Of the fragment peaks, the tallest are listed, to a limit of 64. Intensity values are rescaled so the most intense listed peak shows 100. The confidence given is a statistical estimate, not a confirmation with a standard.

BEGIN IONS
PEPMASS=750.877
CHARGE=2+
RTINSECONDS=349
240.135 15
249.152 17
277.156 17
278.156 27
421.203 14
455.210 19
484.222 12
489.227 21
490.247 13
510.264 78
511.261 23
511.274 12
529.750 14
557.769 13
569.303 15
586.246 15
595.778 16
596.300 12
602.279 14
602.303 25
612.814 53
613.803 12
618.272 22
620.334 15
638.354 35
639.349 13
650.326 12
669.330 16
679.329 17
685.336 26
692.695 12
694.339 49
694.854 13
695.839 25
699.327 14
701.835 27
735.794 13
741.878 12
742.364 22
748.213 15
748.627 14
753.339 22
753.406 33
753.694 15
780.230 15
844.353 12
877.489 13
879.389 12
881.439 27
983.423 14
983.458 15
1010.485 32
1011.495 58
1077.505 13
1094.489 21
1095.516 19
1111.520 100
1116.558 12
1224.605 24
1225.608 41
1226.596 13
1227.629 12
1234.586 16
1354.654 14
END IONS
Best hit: IYITEENKPHEK
Est. probability: 0.99
Alternative assignments: none found
Modified residues: none; Molecular formula: C67H105N17O22; Explained intensity: 44%; Measured neutral mass: 1499.739 Da; Specificity: one end was not made by the enzyme; Residues the ladder does not order: E6-N7, P9-H10
Annotation:
* 510.264 = y(4)
* 638.354 = y(5)
* 881.439 = y(7)
* 1010.485 = y(8)
* 1111.520 = y(9)
* 1224.605 = y(10)
* 612.814 = y(10)++
* 694.339 = y(11)++
* 277.156 = b(2)
* 620.334 = b(5)
* 1225.608 = b(10)
* 1354.654 = b(11)
* 1094.489 = y(9)-NH3
* 685.336 = y(11)-H2O++
* 602.303 = b(5)-H2O
* 669.330 = b(11)-NH3++
* 741.878 = prec-H2O++
* 742.364 = prec-NH3++

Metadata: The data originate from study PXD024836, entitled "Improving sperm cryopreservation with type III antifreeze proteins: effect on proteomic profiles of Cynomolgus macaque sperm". Experimental condition: organism: Macaca fascicularis; material: sperm. Proteins were cut into peptides with trypsin. Mass spectrometer: timsTOF Pro.